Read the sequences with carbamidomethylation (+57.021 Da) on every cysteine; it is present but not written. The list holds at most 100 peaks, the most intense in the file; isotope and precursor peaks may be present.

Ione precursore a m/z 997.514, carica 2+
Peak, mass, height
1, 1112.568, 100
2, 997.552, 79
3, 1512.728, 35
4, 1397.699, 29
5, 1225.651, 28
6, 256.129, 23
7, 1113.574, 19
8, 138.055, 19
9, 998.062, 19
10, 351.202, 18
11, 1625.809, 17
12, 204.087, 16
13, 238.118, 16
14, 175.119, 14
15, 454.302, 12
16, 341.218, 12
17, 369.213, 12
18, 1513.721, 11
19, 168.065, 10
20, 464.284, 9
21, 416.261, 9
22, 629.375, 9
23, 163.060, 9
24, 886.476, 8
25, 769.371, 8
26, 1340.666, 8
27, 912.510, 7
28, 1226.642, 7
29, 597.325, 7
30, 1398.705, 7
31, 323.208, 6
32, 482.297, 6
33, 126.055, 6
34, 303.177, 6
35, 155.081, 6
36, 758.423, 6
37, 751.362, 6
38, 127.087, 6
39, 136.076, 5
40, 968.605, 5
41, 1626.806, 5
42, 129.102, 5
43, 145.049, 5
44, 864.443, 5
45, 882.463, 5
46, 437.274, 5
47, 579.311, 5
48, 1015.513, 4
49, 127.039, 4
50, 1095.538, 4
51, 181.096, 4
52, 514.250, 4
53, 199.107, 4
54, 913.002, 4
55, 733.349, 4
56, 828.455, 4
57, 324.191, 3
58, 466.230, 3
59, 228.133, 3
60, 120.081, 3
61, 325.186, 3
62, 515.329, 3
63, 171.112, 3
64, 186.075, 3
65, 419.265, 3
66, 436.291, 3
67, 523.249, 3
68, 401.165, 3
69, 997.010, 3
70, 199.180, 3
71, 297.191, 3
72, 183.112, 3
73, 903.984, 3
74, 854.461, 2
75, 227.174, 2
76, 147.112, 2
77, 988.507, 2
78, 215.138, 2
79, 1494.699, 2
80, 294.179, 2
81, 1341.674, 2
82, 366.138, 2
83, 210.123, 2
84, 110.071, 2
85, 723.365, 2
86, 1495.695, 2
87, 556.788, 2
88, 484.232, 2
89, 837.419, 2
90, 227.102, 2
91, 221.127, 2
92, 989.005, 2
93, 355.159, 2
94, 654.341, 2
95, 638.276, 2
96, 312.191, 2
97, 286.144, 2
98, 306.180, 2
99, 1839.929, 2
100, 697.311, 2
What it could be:
* GPTLLDGDLPEQENVLQR [high, 99%]
Chemical formula: C85H140N24O31 | Calculated mass: 1993.0116 Da | Matched intensity: 63% | Bonds covered: 15 of 17 | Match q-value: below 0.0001 | Protein: Perilipin-1 (Plin1, Q8CGN5) | Protein's organism: Mus musculus | Residues whose order the peaks leave open: G1-P2, Q12-E13
Labelled peaks:
mz,ion
127.087,a2+
155.081,b2+
171.112,internal PT-CO
175.119,y1+
181.096,internal PT-H2O
199.107,internal PT
199.180,internal LL-CO
215.138,internal TL
227.102,internal PE
227.174,internal LL
228.133,a3+
238.118,b3-H2O+
256.129,b3+
294.179,internal PTL-H2O
303.177,y2+
312.191,internal PTL
341.218,a4+
351.202,b4-H2O+
355.159,internal PEQ
369.213,b4+
401.165,internal LDGD
416.261,y3+
454.302,a5+
464.284,b5-H2O+
482.297,b5+
515.329,y4+
556.788,y9++
579.311,b6-H2O+
597.325,b6+
629.375,y5+
654.341,b7+
697.311,internal PEQENV
751.362,b8-H2O+
769.371,b8+
854.461,a9+
864.443,b9-H2O+
882.463,b9+
886.476,y7+
988.507,precursor-H2O++
989.005,precursor-H2O++ 13C
1015.513,y8+
1095.538,y9-NH3+
1112.568,y9+
1113.574,y9+ 13C
1225.651,y10+
1397.699,y12+
1398.705,y12+ 13C
1512.728,y13+
1513.721,y13+ 13C
1625.809,y14+
1626.806,y14+ 13C
1839.929,y16+

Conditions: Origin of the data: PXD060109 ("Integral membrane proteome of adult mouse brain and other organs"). Biological source: Mus musculus. Protease: trypsin.